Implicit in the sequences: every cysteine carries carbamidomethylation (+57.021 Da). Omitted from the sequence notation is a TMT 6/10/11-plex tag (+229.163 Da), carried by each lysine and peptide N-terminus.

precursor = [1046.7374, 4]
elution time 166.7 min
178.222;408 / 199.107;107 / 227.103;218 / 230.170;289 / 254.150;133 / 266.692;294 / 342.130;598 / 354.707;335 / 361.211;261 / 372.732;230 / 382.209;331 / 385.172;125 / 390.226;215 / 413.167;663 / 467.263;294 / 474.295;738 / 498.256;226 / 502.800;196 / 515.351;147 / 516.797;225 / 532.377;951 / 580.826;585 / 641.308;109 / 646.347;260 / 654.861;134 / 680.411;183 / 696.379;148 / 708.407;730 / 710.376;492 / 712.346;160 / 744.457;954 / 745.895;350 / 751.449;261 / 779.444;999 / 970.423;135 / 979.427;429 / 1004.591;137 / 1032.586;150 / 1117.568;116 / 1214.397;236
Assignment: MLPHAPGVQMQAIPEDAIPEES(ph)GDEDEEDPDKR
How sure: 90%
Elemental formula: C168[13C]8H278N43[15N]2O66PS2 | Backbone bonds with an ion: 13 of 32 | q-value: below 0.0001 | Observed mass: 4182.920 Da | Order not shown by the fragments: P3-H4, P6-G7, I13-D26, E27-D29, P30-D31, K32-R33
Identified fragments:
178.222;408 "?" / 199.107;107 "internal-PE-CO" / 227.103;218 "internal-PE" / 230.170;289 "tag ion" / 254.150;133 "internal-PGV" / 266.692;294 "y2++" / 342.130;598 "internal-PED" / 354.707;335 "b4++" / 361.211;261 "b1" / 372.732;230 "y4++" / 382.209;331 "internal-PGVQ" / 385.172;125 "?" / 390.226;215 "b5++" / 413.167;663 "internal-PEDA" / 467.263;294 "b7++" / 474.295;738 "b2" / 498.256;226 "?" / 502.800;196 "?" / 515.351;147 "y2-NH3" / 516.797;225 "b8++" / 532.377;951 "y2" / 580.826;585 "b9++" / 641.308;109 "internal-PGVQMQ" / 646.347;260 "b10++" / 654.861;134 "?" / 680.411;183 "a4" / 696.379;148 "?" / 708.407;730 "b4" / 710.376;492 "b11++" / 712.346;160 "?" / 744.457;954 "y4" / 745.895;350 "b12++" / 751.449;261 "a5" / 779.444;999 "b5" / 970.423;135 "?" / 979.427;429 "y15-H3PO4++" / 1004.591;137 "a8" / 1032.586;150 "b8" / 1117.568;116 "y7" / 1214.397;236 "?"

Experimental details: Sample organism: Mus musculus. Sample details: strain: mouse embryonic fibroblasts; material: cells; medium: 25 mM glucose medium; extract: Fe-NTA phosphopeptide enrichment; mixed genotypes: IRE1 knockout and IRE1 knockout with IRE1-HA re-expression. The protease here was trypsin. Precursors were fragmented using HCD; instrument: Orbitrap Fusion Lumos.